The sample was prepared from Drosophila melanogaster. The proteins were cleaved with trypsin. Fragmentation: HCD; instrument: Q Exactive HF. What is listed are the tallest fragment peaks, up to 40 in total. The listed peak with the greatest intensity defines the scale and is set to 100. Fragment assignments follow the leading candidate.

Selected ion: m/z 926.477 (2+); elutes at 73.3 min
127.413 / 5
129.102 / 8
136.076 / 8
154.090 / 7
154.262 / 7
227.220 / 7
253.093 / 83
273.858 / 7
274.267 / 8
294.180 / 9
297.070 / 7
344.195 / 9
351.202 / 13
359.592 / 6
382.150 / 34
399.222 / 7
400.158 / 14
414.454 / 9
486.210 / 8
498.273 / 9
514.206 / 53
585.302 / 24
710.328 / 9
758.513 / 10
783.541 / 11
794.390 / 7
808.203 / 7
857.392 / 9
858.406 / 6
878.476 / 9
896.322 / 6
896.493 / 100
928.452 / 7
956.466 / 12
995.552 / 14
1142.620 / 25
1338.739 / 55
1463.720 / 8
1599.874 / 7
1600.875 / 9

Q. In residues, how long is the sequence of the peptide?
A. The peptide has 16 residues.

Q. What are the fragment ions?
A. 129.102 y_1-H2O, 253.093 b_2, 294.180 y_2, 344.195 int PVF, 351.202 y_3, 382.150 b_3-H2O, 399.222 int PTLS, 400.158 b_3, 486.210 a_4, 498.273 y_4, 514.206 b_4, 585.302 y_5, 710.328 b_6, 857.392 b_7, 878.476 y_8-H2O, 896.493 y_8, 956.466 b_8, 995.552 y_9, 1142.620 y_10, 1338.739 y_12, 1599.874 y_14, 1600.875 y_14 M+1

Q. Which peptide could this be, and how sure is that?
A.
* HDFNPVFVPTLSFGFK (99%)

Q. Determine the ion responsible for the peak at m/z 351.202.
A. m/z 351.202 is identified as y_3, representing the last 3 residues (GFK), charge 1+.

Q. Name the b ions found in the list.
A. b2, b3, b4, b6, b7 and b8.